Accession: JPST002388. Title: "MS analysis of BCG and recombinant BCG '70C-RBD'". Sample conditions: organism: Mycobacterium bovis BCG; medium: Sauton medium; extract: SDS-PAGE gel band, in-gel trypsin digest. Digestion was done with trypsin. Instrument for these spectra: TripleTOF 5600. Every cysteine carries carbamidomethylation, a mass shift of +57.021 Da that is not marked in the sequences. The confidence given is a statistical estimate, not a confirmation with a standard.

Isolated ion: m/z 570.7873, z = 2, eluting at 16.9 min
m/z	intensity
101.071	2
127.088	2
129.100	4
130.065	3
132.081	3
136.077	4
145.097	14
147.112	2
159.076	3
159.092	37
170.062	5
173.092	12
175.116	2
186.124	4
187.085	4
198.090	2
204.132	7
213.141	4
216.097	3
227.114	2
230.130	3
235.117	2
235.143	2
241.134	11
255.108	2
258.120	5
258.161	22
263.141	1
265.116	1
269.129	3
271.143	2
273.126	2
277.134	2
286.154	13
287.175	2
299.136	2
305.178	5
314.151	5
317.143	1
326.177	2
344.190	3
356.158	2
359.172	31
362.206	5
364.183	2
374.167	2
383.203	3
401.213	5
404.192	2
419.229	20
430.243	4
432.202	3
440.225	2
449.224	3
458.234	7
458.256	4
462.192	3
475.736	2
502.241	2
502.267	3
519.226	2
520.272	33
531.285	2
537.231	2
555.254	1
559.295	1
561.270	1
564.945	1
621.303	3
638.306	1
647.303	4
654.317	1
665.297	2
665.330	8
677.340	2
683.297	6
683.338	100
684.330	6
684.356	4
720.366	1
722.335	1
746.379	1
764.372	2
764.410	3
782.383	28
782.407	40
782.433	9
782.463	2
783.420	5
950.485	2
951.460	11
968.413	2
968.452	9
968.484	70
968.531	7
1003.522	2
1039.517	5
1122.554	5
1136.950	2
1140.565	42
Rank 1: TAWVYTGGTGK
Confidence: 99%
Close rivals: none close
Modifications: none
Calculated monoisotopic mass: 1139.5611 Da
Cleavages seen: 10 of 10
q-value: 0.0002
Neutral mass: 1139.560 Da
Peak identities: {"y1": 147.112, "y2": 204.132, "y3": 305.178, "y4": 362.206, "y5": 419.229, "y6": 520.272, "y7": 683.338, "y8": 782.407, "y9": 968.484, "y10": 1039.517, "b2": 173.092, "b3": 359.172, "b4": 458.234, "b5": 621.303, "b6": 722.335, "y1-H2O": 129.100, "y2-H2O": 186.124, "y3-H2O": 287.175, "y4-H2O": 344.190, "y5-H2O": 401.213, "y6-H2O": 502.267, "y7-H2O": 665.330, "y8-H2O": 764.410, "y9-H2O": 950.485, "y9-NH3": 951.460, "y9-H2O 2+": 475.736, "b4-H2O": 440.225, "a2": 145.097, "a4": 430.243, "prec": 1140.565, "internal TG": 159.076, "internal TGG-H2O": 198.090, "internal TGG": 216.097, "internal AW-CO": 230.130, "internal VY-CO": 235.143, "internal AW": 258.120, "internal WV-CO": 258.161, "internal VY": 263.141, "internal YT": 265.116, "internal WV": 286.154, "internal TGGT": 317.143, "internal VYT": 364.183, "internal WVY": 449.224, "Imm-Y": 136.077, "Imm-W": 159.092, "y7 13C": 684.330, "y8 13C": 783.420}